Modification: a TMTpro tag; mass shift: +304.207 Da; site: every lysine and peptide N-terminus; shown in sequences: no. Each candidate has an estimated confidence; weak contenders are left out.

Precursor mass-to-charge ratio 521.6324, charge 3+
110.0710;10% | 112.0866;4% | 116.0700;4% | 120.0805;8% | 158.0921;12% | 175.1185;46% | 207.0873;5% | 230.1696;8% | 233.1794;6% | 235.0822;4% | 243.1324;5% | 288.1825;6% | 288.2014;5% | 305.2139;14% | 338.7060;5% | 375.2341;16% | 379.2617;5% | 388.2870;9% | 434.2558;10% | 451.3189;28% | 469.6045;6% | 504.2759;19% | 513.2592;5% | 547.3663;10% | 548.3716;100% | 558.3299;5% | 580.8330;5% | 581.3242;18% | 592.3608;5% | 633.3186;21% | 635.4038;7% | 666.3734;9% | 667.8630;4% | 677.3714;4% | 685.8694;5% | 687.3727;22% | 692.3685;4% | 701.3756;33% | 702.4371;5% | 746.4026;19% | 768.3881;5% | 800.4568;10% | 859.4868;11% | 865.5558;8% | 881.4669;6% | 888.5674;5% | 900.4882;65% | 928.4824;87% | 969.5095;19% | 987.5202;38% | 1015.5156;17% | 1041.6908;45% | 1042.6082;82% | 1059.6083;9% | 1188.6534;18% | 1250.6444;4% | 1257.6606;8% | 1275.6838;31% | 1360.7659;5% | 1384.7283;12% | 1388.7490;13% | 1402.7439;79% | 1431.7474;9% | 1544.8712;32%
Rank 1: NREILEESLR
P(correct): 0.99
Mods: only the fixed ones; Molecular formula: C60[13C]7H116N18[15N]2O22; Explained intensity: 24%; Backbone bonds with an ion: 8 of 9; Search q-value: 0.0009; Protein: Programmed cell death 6-interacting protein (Pdcd6ip, Q9WU78)
What each peak is:
175.1185: y1+
1275.6838: b8+
687.3727: b3-NH3+
633.3186: y5+
504.2759: y4+
746.4026: y6+
1188.6534: b7+
375.2341: y3+
305.2139: intact tag
158.0921: y1-NH3+
859.4868: y7+
547.3663: a2+
800.4568: b4-NH3+
1059.6083: b6+
288.1825: b2++
288.2014: y2+
558.3299: b2-NH3+
112.0866: imm(R-NH3)

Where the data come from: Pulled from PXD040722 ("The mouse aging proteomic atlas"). The sample under study is from Mus musculus. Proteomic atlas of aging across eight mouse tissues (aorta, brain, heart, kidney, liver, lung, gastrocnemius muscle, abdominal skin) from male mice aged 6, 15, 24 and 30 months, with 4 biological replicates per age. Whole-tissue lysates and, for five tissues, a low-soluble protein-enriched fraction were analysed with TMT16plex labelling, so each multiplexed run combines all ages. Conditions of this sample: strain: C57BL/6J; genotype: wild type; mixed in run: ages 6, 15, 24 and 30 months. Enzyme used for proteolysis: trypsin. MS instrument: Orbitrap Fusion Lumos.